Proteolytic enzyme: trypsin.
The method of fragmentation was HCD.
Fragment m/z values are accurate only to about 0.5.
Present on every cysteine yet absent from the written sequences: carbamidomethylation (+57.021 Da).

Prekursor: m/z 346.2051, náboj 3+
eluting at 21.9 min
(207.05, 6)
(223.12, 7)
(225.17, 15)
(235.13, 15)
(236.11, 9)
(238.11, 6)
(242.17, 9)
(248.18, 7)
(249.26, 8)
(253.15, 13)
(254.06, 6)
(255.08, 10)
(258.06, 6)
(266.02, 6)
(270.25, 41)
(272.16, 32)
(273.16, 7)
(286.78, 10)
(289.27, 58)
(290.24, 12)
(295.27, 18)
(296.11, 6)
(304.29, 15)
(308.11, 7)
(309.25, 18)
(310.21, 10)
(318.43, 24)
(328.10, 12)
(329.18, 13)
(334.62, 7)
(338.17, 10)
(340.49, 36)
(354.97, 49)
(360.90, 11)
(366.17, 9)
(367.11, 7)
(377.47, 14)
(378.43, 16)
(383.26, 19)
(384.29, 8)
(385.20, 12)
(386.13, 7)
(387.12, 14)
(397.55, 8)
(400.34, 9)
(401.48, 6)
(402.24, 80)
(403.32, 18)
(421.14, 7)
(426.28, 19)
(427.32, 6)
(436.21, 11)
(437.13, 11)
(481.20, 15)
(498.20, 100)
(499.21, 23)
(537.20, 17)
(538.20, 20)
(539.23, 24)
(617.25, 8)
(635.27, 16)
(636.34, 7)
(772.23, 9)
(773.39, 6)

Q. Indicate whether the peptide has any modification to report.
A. No modifications to list.

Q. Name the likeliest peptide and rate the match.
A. RLLDHINR
Reliability: confident
Competing matches: nothing close

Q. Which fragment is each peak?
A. 289.27 = y2 | 402.24 = y3 | 539.23 = y4 | 383.26 = b3 | 498.20 = b4 | 635.27 = b5 | 318.43 = b5++ | 272.16 = y2-NH3 | 385.20 = y3-NH3 | 253.15 = b2-NH3 | 242.17 = a2 | 270.25 = b2 or y4++ | 340.49 = p-H2O+++ | 403.32 = y3 isotope | 499.21 = b4 isotope